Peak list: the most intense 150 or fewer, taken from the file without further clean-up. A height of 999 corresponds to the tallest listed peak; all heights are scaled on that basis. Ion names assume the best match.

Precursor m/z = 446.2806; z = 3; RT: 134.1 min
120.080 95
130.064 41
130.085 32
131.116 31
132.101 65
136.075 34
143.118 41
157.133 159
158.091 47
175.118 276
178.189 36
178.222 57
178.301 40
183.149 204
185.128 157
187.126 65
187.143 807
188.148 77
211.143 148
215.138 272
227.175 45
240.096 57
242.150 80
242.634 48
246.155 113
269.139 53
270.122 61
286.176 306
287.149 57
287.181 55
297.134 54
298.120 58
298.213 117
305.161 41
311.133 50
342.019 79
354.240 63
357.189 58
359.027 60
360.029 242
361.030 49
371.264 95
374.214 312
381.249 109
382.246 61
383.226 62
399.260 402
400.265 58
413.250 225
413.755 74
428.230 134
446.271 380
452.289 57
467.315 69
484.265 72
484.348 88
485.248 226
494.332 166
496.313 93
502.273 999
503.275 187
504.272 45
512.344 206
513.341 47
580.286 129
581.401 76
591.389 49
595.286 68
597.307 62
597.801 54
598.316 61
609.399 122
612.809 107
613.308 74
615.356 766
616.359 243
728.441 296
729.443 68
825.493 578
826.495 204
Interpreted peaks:
y1 175.118
y2 246.155
y3 374.214
y4 502.273
y5 615.356
y6 728.441
y7 825.493
y7 2+ 413.250
b2 215.138
b3 286.176
b4 399.260
b5 512.344
b6 609.399
y1-NH3 158.091
y3-NH3 357.189
y4-H2O 484.265
y4-NH3 485.248
b4-H2O 381.249
b5-H2O 494.332
b6-H2O 591.389
a2 187.143
a4 371.264
a5 484.348
a6 581.401
int LA-CO 157.133
int LP-CO 183.149
int LA 185.128
int LP 211.143
int LL 227.175
int LQ 242.150
int LAL 298.213
int PLLQ 452.289
a2 isotope 188.148
b3 isotope 287.181
b4 isotope 400.265
y7 2+ isotope 413.755
y4 isotope 503.275
y5 isotope 616.359
y6 isotope 729.443
y7 isotope 826.495
Assignment: TLALLPLLQQAR (prob. 99%)
Calculated mass: 1335.8238 Da
Mass error: -2.9 ppm
Share of listed intensity explained: 74%
Bonds covered: 10 of 11
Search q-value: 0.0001
Organism: Homo sapiens
Cleavage: one end was not made by the enzyme

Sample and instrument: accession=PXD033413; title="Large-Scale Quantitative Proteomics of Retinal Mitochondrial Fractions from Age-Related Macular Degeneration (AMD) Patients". Organism of origin: Homo sapiens. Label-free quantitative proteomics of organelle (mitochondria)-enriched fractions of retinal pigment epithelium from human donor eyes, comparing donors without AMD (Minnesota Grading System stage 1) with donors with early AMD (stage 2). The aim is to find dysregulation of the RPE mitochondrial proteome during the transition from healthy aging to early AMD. Sample details: material: retinal pigment epithelium, organelle-enriched fraction; clinical group: no AMD (Minnesota Grading System stage 1). Digestion: trypsin. Recorded on Orbitrap Fusion Lumos.